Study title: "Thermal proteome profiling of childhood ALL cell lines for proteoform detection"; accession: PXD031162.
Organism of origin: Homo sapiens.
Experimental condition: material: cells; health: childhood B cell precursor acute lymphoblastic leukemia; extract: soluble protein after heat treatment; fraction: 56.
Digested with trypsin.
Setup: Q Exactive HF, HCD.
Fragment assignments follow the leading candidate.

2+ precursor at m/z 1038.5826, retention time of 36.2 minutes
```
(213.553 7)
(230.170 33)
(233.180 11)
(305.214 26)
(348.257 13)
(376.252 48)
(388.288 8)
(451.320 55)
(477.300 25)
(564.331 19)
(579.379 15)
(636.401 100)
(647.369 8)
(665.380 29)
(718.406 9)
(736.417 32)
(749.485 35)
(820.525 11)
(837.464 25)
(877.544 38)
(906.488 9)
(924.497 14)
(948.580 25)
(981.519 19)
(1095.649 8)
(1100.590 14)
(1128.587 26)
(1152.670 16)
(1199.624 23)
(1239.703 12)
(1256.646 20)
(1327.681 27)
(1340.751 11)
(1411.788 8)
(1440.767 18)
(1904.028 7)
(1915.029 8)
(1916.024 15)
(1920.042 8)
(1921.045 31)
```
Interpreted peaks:
* 451.320 = y1+ +K[+304.2071]
* 579.379 = y2+ +Q
* 636.401 = y3+ +G
* 749.485 = y4+ +I
* 820.525 = y5+ +A
* 877.544 = y6+ +G
* 948.580 = y7+ +A
* 1095.649 = y8+ +F
* 1152.670 = y9+ +G
* 1239.703 = y10+ +S
* 1340.751 = y11+ +T
* 1411.788 = y12+ +A
* 376.252 = b1+ +[+304.2071]-A
* 477.300 = b2+ +T
* 564.331 = b3+ +S
* 665.380 = b4+ +T
* 736.417 = b5+ +A
* 837.464 = b6+ +T
* 924.497 = b7+ +S
* 981.519 = b8+ +G
* 1128.587 = b9+ +F
* 1199.624 = b10+ +A
* 1256.646 = b11+ +G
* 1327.681 = b12+ +A
* 1440.767 = b13+ +I
* 647.369 = b4-H2O+
* 718.406 = b5-H2O+
* 906.488 = b7-H2O+
* 348.257 = a1+
* 1100.590 = a9+
* 305.214 = tag ion
Top hit: [+304.2071]-ATSTATSGFAGAIGQK[+304.2071]
Probability correct: 99%
Monoisotopic mass: 2075.1508 Da; Precursor error: -0.1 ppm; Backbone bonds with an ion: 15 of 15; Source protein: Peroxisomal multifunctional enzyme type 2 (HSD17B4, P51659); Residues: 316-331; Order not shown by the fragments: none